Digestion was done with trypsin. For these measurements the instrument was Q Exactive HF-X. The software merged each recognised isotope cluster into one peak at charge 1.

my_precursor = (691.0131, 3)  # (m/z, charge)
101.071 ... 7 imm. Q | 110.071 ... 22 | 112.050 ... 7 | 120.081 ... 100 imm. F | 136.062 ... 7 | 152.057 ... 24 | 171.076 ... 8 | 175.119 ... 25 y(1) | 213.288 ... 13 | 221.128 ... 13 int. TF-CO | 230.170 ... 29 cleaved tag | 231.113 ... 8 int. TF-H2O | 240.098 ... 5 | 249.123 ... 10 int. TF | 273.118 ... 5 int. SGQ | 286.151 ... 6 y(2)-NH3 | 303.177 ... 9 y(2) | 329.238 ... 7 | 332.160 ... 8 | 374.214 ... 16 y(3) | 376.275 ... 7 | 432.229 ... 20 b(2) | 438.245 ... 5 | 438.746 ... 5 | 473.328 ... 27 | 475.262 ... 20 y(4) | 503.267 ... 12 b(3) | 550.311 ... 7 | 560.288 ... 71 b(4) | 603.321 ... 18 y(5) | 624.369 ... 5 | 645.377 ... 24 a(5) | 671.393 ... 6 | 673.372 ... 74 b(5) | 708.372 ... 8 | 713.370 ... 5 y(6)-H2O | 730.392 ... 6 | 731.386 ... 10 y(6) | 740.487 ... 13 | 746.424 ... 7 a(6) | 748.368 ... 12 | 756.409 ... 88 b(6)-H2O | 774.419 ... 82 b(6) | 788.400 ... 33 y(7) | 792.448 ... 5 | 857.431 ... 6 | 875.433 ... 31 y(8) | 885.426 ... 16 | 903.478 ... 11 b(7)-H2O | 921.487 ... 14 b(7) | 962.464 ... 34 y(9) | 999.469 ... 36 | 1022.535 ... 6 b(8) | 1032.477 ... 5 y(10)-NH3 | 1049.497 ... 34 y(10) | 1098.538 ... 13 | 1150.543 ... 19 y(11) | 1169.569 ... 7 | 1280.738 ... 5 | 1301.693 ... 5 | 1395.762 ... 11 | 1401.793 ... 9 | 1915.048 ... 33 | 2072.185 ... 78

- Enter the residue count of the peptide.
  A total of 18 residues.

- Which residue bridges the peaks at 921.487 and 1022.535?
  gap=101.048; residue=threonine (T); residue mass=101.048

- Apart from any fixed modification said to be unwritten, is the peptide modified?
  Yep: a TMT 6/10/11-plex tag on the N-terminus.

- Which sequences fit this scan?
  (+229.16)-SDAGLTFTSSSGQQTAQR (firm)

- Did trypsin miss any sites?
  No missed cleavages.